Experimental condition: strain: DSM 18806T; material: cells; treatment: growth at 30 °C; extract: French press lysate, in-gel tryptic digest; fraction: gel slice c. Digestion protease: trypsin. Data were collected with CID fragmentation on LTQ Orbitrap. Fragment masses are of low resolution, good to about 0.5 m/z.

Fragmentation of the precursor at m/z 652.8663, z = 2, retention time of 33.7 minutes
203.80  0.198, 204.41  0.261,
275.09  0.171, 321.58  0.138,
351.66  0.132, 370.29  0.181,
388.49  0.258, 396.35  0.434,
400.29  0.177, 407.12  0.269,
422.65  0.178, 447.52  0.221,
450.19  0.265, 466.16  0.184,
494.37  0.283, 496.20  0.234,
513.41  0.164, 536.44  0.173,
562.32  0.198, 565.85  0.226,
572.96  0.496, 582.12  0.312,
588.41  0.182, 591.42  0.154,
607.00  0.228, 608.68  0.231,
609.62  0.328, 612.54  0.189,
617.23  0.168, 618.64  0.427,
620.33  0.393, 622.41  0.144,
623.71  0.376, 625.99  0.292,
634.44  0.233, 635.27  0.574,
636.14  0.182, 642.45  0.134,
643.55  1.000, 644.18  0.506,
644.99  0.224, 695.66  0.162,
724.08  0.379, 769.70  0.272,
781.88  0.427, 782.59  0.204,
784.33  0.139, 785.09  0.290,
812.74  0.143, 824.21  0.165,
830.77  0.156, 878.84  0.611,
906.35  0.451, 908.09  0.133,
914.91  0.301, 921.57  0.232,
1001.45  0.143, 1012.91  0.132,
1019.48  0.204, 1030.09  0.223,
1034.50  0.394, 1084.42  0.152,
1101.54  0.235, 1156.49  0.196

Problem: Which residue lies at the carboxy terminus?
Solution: Lysine [K].

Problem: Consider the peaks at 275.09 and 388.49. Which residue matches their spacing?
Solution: Taking the difference yields 113.40, in agreement with leucine or isoleucine (L/I), residue mass 113.08.

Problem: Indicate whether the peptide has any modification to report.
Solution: No modification to report.

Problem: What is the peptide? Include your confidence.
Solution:
#1 QAALLYEQLAGK [fairly confident]

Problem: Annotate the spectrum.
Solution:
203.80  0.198 unassigned, 204.41  0.261 y2+,
275.09  0.171 y3+, 321.58  0.138 unassigned,
351.66  0.132 unassigned, 370.29  0.181 y4-H2O+,
388.49  0.258 y4+, 396.35  0.434 unassigned,
400.29  0.177 unassigned, 407.12  0.269 unassigned,
422.65  0.178 unassigned, 447.52  0.221 unassigned,
450.19  0.265 unassigned, 466.16  0.184 unassigned,
494.37  0.283 unassigned, 496.20  0.234 unassigned,
513.41  0.164 unassigned, 536.44  0.173 unassigned,
562.32  0.198 unassigned, 565.85  0.226 unassigned,
572.96  0.496 unassigned, 582.12  0.312 unassigned,
588.41  0.182 unassigned, 591.42  0.154 unassigned,
607.00  0.228 unassigned, 608.68  0.231 unassigned,
609.62  0.328 unassigned, 612.54  0.189 unassigned,
617.23  0.168 unassigned, 618.64  0.427 unassigned,
620.33  0.393 unassigned, 622.41  0.144 unassigned,
623.71  0.376 unassigned, 625.99  0.292 unassigned,
634.44  0.233 unassigned, 635.27  0.574 unassigned,
636.14  0.182 unassigned, 642.45  0.134 b6-H2O+,
643.55  1.000 unassigned, 644.18  0.506 parent-H2O++,
644.99  0.224 unassigned, 695.66  0.162 unassigned,
724.08  0.379 unassigned, 769.70  0.272 unassigned,
781.88  0.427 unassigned, 782.59  0.204 unassigned,
784.33  0.139 unassigned, 785.09  0.290 unassigned,
812.74  0.143 unassigned, 824.21  0.165 unassigned,
830.77  0.156 unassigned, 878.84  0.611 unassigned,
906.35  0.451 unassigned, 908.09  0.133 unassigned,
914.91  0.301 unassigned, 921.57  0.232 y8+,
1001.45  0.143 unassigned, 1012.91  0.132 unassigned,
1019.48  0.204 unassigned, 1030.09  0.223 unassigned,
1034.50  0.394 y9+, 1084.42  0.152 unassigned,
1101.54  0.235 b10+, 1156.49  0.196 unassigned

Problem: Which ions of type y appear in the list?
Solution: y2, y3, y4, y8 and y9.

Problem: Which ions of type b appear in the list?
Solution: b10.

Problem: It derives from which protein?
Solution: 3-hydroxyisobutyrate dehydrogenase (C8U37_10194, A0A2T5IR08), residues 260 to 271.

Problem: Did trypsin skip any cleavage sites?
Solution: Missed sites: 0.